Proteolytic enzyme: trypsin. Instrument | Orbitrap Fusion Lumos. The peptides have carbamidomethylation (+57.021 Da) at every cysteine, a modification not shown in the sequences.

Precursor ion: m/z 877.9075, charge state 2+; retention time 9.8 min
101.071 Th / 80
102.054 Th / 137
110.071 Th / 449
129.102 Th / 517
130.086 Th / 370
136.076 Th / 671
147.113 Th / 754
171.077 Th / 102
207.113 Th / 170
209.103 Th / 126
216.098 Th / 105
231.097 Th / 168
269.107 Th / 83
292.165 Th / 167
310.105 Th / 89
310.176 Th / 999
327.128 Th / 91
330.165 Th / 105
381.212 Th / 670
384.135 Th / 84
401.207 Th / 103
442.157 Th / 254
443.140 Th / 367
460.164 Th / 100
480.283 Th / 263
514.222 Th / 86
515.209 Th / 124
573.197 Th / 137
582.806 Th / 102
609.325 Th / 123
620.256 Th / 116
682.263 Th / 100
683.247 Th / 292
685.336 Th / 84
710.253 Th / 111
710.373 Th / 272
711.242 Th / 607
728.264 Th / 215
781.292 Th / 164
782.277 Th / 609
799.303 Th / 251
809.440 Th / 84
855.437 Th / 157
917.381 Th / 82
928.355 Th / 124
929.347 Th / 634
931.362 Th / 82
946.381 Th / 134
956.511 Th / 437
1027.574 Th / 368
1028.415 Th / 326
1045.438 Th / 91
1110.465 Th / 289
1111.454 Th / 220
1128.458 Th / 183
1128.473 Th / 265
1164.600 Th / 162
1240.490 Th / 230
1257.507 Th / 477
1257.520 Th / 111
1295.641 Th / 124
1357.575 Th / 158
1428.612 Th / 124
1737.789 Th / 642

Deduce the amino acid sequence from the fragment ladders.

The precursor at m/z 877.9075 with charge 2+ has a neutral mass of 1753.800 Da.

y-ion series, C-terminus onward, starting at 19.018 (water plus a proton):
y1 147.113: +128.095 = K
y2 310.176: +163.063 = Y
y3 381.212: +71.036 = A
y4 480.283: +99.071 = V
y5 609.325: +129.042 = E
y6 710.373: +101.048 = T
y7 809.440: +99.067 = V
y8 956.511: +147.071 = F
y10 1164.600: +208.089 = possibly A + H
y11 1295.641: +131.041 = M
Step from the last y ion to MH+: 459.17 = a gap of unknown composition

From a start of one proton (1.007), the b ions read from the N-terminal end:
b2 216.098: +215.091 = possibly N + T, or Q + S
b4 460.164: +244.066 = possibly D + E
b6 728.264: +268.100 = possibly H + M
b7 799.303: +71.039 = A
b8 946.381: +147.078 = F
b9 1045.438: +99.057 = V

Across the two ladders, b 728.264 to the complement of y 1164.600: 137.05 = H

Reading, N- to C-terminus: [215.091 Da][244.066 Da]MHAFVTEVAYK (unresolved stretches are given as masses).

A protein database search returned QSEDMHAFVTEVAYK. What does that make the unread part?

215.091: QS, 215.091 by calculation
244.066: ED, 244.070 by calculation
Its calculated mass is 1753.798 Da, and the precursor gives 1753.800.

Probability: 99%
Fragment assignments: a1 101.071; immonium E 102.054; immonium H 110.071; y1-H2O 129.102; y1-NH3 130.086; immonium Y 136.076; y1 147.113; HA internal 209.103; b2 216.098; TE internal 231.097; MH internal 269.107; y2-H2O 292.165; y2 310.176; b3-H2O 327.128; VTE internal 330.165; y3 381.212; DMH internal 384.135; b4-H2O 442.157; b4-NH3 443.140; b4 460.164; y4 480.283; b9-H2O 2+ 514.222; b5-H2O 573.197; y10 2+ 582.806; y5 609.325; b6-H2O 710.253; y6 710.373; b6-NH3 711.242; b6 728.264; b7-H2O 781.292; b7-NH3 782.277; b7 799.303; y7 809.440; b8-H2O 928.355; b8-NH3 929.347; b8 946.381; y8 956.511; b9-NH3 1028.415; b9 1045.438; b10-H2O 1128.473; y10 1164.600; b11-H2O 1257.520; y11 1295.641; b12-NH3 1357.575; b13-NH3 1428.612